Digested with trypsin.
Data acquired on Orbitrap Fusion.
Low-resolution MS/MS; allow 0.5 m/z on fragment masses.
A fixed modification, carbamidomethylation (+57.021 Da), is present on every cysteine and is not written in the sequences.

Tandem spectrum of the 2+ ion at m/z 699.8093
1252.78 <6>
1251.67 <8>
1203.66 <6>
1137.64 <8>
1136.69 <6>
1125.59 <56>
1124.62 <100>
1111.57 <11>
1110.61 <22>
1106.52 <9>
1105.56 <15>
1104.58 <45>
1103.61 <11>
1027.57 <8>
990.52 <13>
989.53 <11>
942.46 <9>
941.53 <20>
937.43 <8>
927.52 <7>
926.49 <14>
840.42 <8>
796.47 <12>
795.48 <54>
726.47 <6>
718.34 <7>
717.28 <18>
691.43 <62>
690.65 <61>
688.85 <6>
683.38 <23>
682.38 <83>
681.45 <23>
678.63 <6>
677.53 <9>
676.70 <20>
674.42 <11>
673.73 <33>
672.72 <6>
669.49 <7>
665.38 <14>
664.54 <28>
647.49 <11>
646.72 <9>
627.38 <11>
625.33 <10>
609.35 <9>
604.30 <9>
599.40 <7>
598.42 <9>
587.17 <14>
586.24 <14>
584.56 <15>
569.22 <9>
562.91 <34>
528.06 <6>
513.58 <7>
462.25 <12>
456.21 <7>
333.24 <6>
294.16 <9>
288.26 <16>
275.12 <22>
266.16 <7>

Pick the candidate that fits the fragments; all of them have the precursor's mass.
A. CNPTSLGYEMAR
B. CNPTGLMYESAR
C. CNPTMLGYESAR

C, CNPTMLGYESAR.

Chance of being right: 99%
Peak labels: 275.12 b_2, 333.24 y_3, 456.21 b_4-NH3, 462.25 y_4, 562.91 y_10++, 586.24 b_5-H2O, 604.30 b_5, 625.33 y_5, 682.38 y_6, 683.38 y_6 13C, 690.65 parent-H2O++, 717.28 b_6, 718.34 b_6 13C, 795.48 y_7, 796.47 y_7 13C, 926.49 y_8, 927.52 y_8 13C, 937.43 b_8, 1027.57 y_9, 1124.62 y_10, 1125.59 y_10 13C